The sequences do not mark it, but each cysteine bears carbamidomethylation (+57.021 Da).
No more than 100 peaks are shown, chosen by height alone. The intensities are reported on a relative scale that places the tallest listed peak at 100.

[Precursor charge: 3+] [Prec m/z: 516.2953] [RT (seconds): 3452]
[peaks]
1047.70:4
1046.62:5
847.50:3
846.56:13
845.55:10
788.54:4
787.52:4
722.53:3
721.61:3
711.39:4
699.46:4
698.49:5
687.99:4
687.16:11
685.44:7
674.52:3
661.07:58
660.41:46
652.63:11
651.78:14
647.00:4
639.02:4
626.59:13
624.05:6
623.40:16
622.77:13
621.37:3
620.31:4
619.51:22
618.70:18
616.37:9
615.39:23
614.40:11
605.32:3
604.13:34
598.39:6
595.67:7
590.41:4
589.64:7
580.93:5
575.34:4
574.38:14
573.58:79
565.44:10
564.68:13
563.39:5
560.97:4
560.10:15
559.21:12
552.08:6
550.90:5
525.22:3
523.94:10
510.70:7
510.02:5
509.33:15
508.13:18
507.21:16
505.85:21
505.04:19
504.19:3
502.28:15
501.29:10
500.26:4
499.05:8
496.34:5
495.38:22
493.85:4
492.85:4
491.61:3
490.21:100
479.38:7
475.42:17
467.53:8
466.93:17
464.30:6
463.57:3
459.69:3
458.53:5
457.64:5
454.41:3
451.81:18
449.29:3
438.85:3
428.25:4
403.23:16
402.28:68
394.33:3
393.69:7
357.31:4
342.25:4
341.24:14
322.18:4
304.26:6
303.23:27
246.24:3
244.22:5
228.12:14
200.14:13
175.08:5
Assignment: no peptide assigned
Neutral mass: 1545.864 Da

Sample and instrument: The biological material was derived from Mus musculus. Proteins were digested with trypsin. Which instrument and fragmentation? Orbitrap Fusion ETD and CID. MS2 resolution: low (0.5 m/z tolerance).